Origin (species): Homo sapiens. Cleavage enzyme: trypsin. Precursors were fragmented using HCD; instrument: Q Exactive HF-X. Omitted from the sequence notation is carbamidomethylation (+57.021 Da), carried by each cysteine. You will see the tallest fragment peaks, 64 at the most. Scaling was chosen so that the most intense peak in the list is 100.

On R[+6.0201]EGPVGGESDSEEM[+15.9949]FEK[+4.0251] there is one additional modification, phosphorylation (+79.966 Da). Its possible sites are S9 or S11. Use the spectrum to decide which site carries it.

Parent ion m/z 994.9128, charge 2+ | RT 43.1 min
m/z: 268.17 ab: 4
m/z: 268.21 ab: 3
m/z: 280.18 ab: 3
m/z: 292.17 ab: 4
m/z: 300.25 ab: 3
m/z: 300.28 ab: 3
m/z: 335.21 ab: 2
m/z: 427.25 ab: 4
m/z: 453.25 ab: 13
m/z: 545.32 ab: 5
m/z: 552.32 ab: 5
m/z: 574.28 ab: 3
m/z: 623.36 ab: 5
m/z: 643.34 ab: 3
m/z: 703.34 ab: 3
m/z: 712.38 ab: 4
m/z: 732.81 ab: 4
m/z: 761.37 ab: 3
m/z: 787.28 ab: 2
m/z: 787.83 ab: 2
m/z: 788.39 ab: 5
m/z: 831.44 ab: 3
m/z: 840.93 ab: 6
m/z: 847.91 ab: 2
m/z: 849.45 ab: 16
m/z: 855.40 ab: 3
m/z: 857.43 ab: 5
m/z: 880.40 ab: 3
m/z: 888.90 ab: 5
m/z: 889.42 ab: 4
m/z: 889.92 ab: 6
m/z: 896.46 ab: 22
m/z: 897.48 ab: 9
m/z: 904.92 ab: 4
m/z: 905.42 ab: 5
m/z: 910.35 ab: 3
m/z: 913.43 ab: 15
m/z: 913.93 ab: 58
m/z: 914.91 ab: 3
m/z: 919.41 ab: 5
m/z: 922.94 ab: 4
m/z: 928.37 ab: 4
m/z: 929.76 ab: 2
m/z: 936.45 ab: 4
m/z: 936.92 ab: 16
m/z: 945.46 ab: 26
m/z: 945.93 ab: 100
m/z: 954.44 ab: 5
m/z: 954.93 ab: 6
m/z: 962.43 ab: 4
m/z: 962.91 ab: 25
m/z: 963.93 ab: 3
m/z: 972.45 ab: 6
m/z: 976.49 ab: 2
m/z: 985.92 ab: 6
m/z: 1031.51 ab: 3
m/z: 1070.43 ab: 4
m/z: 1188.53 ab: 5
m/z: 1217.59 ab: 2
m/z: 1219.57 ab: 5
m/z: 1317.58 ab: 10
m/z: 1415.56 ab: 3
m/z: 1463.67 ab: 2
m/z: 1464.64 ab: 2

The fragment evidence, y7 at 919.41 and b10 at 1070.43, agrees with S9 but not with S11. The modification is on S9: R[+6.0201]EGPVGGES[+79.9663]DSEEM[+15.9949]FEK[+4.0251].

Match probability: 99%
Fragment ions:
m/z 280.18: y2
m/z 292.17: b2
m/z 427.25: y3
m/z 545.32: b5
m/z 574.28: y4
m/z 703.34: y5
m/z 732.81: b14-H3PO4++
m/z 788.39: b8
m/z 857.43: b9-H3PO4
m/z 919.41: y7
m/z 945.93: prec-H3PO4++
m/z 972.45: b10-H3PO4
m/z 985.92: prec-H2O++
m/z 1070.43: b10
m/z 1188.53: b12-H3PO4
m/z 1317.58: b13-H3PO4
m/z 1415.56: b13